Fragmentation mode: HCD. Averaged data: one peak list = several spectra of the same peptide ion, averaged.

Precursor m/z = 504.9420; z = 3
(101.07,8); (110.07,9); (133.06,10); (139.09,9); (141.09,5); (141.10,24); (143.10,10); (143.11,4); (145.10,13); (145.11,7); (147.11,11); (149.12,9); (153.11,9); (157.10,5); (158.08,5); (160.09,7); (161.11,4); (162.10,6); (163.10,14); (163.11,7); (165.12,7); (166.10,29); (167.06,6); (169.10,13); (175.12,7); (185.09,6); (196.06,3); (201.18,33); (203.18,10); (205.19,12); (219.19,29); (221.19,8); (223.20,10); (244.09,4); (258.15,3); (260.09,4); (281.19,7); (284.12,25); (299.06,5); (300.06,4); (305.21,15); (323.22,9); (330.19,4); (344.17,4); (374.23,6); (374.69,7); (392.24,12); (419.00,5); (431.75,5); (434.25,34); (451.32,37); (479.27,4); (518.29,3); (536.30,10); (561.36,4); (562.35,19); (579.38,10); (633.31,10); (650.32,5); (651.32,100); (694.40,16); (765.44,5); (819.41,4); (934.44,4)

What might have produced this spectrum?
#1 [+304.2054]-SSGDPADQK[+304.2054] (prob. 99%)

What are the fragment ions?
| m/z | ion |
|---|---|
| 101.07 | imm(Q) |
| 260.09 | SGD internal |
| 284.12 | DPA internal |
| 305.21 | whole tag |
| 392.24 | b(1) |
| 431.75 | y(5) 2+ |
| 451.32 | y(1) |
| 479.27 | b(2) |
| 518.29 | b(3)-H2O |
| 536.30 | b(3) |
| 561.36 | y(2)-H2O |
| 562.35 | y(2)-NH3 |
| 579.38 | y(2) |
| 633.31 | b(4)-H2O |
| 651.32 | b(4) |
| 694.40 | y(3) |
| 765.44 | y(4) |
| 819.41 | b(6) |
| 934.44 | b(7) |

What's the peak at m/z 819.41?
The annotation at m/z 819.41 is b(6), which stands for the first 6 residues (SSGDPA), charge 1+.